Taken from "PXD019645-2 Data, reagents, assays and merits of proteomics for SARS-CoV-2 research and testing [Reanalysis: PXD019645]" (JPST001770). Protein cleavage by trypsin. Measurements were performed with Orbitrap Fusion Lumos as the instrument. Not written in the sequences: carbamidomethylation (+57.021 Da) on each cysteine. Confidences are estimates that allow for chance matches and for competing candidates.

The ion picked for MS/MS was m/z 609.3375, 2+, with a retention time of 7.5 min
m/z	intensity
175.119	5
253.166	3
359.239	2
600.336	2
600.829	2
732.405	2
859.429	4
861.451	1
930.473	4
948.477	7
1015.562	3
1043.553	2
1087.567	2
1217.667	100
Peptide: LRSEMIEAIR (99%)
PTMs: none
Backbone bonds with an ion: 6 of 9
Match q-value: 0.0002
Residues whose order the peaks leave open: L1-R2, M5-E7
Ions assigned:
ion	m/z
y1	175.119
b2-NH3	253.166
y3	359.239
p-H2O++	600.336
p-NH3++	600.829
y6	732.405
b7	859.429
y7	861.451
b8	930.473
y8	948.477
a9	1015.562
b9	1043.553
y9-NH3	1087.567
p	1217.667